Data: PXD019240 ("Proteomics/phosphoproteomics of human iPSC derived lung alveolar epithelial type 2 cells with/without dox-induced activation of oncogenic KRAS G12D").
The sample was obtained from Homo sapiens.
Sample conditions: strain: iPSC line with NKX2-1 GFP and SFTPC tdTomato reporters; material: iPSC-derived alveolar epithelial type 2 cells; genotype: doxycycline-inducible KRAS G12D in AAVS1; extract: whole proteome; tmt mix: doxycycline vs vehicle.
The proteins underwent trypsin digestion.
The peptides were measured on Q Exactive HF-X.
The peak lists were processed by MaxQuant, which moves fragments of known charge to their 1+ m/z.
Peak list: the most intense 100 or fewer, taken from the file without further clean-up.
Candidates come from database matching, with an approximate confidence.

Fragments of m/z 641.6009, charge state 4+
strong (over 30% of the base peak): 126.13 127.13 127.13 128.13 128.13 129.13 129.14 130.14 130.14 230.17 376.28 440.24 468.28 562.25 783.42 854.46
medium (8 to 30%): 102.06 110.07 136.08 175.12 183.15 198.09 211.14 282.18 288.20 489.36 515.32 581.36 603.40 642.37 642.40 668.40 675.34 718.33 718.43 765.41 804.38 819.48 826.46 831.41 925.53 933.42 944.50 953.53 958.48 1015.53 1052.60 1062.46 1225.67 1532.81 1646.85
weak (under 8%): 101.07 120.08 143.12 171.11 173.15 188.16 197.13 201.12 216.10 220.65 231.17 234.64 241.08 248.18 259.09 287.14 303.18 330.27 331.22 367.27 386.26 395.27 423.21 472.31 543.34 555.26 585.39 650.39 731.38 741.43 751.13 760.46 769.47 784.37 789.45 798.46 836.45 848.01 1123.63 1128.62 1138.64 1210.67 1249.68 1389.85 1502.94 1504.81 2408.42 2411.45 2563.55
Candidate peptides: {"(tmt)-THISDAVVASGAPLAILYDHQR": "99%"}
Chemical formula: C111[13C]4H184N31[15N]O34; Error: -0.5 ppm; Cleavages seen: 20 of 21; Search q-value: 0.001; Taxon: Homo sapiens
Annotation:
* 101.07 = imm(Q)
* 110.07 = imm(H)
* 126.13 = tag reporter
* 127.13 = tag reporter
* 127.13 = tag reporter
* 128.13 = tag reporter
* 128.13 = tag reporter
* 129.13 = tag reporter
* 129.14 = tag reporter
* 130.14 = tag reporter
* 130.14 = tag reporter
* 136.08 = imm(Y)
* 143.12 = internal AV-CO
* 171.11 = internal AV
* 175.12 = y1
* 183.15 = internal PL-CO
* 198.09 = internal ASG-H2O
* 201.12 = internal IS
* 211.14 = internal PL
* 216.10 = internal ASG
* 230.17 = cleaved tag
* 231.17 = cleaved tag M+1
* 234.64 = b2²⁺
* 282.18 = b3-H2O²⁺
* 287.14 = internal ASGA
* 303.18 = y2
* 331.22 = b1
* 395.27 = internal PLAI
* 423.21 = y3-NH3
* 440.24 = y3
* 468.28 = b2
* 555.26 = y4
* 581.36 = b3
* 650.39 = b4-H2O
* 668.40 = b4
* 718.33 = y5
* 765.41 = b5-H2O
* 783.42 = b5
* 826.46 = a6
* 831.41 = y6
* 836.45 = b6-H2O
* 854.46 = b6
* 925.53 = a7
* 944.50 = y7
* 953.53 = b7
* 1015.53 = y8
* 1052.60 = b8
* 1123.63 = b9
* 1128.62 = y9
* 1210.67 = b10
* 1225.67 = y10
* 1249.68 = b11-H2O